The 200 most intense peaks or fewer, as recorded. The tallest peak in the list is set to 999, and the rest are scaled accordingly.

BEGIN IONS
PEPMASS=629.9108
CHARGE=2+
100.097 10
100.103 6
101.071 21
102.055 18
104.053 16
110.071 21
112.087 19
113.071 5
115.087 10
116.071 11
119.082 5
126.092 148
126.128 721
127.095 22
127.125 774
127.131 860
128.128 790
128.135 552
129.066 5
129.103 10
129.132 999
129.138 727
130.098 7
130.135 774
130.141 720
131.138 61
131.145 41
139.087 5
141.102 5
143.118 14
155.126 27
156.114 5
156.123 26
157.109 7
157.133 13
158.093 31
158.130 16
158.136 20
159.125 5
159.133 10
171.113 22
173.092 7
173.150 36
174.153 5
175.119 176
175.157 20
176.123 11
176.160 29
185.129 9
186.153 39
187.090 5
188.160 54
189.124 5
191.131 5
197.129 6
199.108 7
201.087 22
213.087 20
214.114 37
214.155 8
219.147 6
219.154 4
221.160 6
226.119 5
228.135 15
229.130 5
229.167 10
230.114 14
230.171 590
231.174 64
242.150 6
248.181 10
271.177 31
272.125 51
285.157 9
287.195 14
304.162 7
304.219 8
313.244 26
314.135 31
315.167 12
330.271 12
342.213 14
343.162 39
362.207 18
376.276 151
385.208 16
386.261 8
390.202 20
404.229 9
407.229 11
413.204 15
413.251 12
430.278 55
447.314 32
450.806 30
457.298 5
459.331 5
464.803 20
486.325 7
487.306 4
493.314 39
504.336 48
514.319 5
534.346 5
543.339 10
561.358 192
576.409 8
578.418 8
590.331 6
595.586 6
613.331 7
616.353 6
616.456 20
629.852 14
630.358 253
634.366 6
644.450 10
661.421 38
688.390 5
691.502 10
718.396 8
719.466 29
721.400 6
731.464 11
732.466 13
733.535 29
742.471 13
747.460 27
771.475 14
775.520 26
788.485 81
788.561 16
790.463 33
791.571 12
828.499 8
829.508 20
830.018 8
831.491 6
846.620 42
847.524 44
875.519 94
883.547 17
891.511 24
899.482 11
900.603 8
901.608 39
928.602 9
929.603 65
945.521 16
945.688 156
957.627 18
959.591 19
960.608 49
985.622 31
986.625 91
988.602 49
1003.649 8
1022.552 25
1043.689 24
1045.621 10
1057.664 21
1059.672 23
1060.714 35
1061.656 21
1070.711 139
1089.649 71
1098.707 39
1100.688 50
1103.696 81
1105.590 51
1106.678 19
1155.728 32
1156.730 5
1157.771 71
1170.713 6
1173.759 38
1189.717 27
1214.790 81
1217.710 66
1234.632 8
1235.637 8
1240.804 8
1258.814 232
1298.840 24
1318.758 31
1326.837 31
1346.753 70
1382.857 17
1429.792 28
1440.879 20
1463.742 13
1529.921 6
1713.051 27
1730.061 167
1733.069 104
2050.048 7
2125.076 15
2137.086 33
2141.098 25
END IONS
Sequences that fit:
* TPDVLK(tmt)K(tmt) 90%
Mods: a TMT 6/10/11-plex tag on K6 and a TMT 6/10/11-plex tag on K7
Formula: C52[13C]8H105N11[15N]2O15
Precursor error: +0.7 ppm
Matched intensity: 65%
Bonds covered: 6 of 6
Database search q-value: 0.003
Organism: Homo sapiens
Residues whose order the peaks leave open: none
Identified fragments:
126.128 → reporter ion
127.125 → reporter ion
127.131 → reporter ion
128.128 → reporter ion
128.135 → reporter ion
129.132 → reporter ion
129.138 → reporter ion
130.135 → reporter ion
130.141 → reporter ion
131.138 → reporter ion
131.145 → reporter ion
171.113 → a2+
199.108 → b2+
230.171 → cleaved tag
231.174 → cleaved tag M+1
314.135 → b3+
376.276 → y1+
385.208 → a4+
413.204 → b4+
733.535 → y2+
846.620 → y3+
883.547 → b6+
945.688 → y4+
1043.689 → y5-NH3+
1060.714 → y5+
1157.771 → y6+
1258.814 → parent+

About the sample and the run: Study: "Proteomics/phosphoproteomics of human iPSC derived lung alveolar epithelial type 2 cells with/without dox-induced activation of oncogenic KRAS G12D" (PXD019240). The sample is from Homo sapiens. Recorded for this sample: strain: iPSC line with NKX2-1 GFP and SFTPC tdTomato reporters; material: iPSC-derived alveolar epithelial type 2 cells; genotype: doxycycline-inducible KRAS G12D in AAVS1; extract: whole proteome; tmt mix: doxycycline vs vehicle. Digestion: trypsin. Tandem mass spectra were obtained on Q Exactive HF-X. These are deconvoluted peaks, so an ion of higher charge, the precursor included, can appear at its 1+ m/z.